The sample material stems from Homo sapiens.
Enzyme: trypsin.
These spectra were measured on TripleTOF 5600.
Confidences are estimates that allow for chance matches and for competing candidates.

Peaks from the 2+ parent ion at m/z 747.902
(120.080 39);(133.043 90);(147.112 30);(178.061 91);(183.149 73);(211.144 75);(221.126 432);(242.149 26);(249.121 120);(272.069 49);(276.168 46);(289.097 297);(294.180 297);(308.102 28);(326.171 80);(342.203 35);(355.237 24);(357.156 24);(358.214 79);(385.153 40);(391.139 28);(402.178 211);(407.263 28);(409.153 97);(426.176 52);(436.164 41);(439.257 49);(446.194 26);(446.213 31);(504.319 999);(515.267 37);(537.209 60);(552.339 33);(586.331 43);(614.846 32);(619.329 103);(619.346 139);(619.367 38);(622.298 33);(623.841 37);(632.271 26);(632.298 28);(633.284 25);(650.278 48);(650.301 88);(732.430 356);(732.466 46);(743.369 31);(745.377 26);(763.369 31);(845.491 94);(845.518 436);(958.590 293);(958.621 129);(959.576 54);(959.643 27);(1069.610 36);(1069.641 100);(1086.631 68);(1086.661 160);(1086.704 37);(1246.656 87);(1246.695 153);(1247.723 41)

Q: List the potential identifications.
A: TFC[Carbamidomethyl]QLILDPIFK - 0.99

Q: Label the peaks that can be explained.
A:
120.080 immonium F
133.043 immonium C(cam)
147.112 y1
183.149 internal PI-CO
211.144 internal PI
221.126 a2
242.149 internal QL
249.121 b2
276.168 y2-H2O
289.097 internal C[Carbamidomethyl]Q
294.180 y2
326.171 internal LDP
342.203 internal ILD
358.214 internal PIF
391.139 b3-H2O
402.178 internal C[Carbamidomethyl]QL
407.263 y3
409.153 b3
436.164 internal FC[Carbamidomethyl]Q
439.257 internal ILDP
504.319 y4
515.267 internal C[Carbamidomethyl]QLI
537.209 b4
614.846 y10-H2O 2+
619.346 y5
622.298 a5
623.841 y10 2+
632.298 b5-H2O
650.301 b5
732.430 y6
745.377 b6-H2O
763.369 b6
845.518 y7
958.590 y8
1069.641 y9-NH3
1086.661 y9
1246.695 y10

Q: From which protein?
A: Elongation factor 2 (EEF2, P13639), residues 288 to 299.

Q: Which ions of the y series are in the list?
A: y1, y2, y3, y4, y5, y6, y7, y8, y9 and y10.

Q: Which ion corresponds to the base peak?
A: That peak, m/z 504.319, is y4: the last 4 residues (PIFK), charge 1+.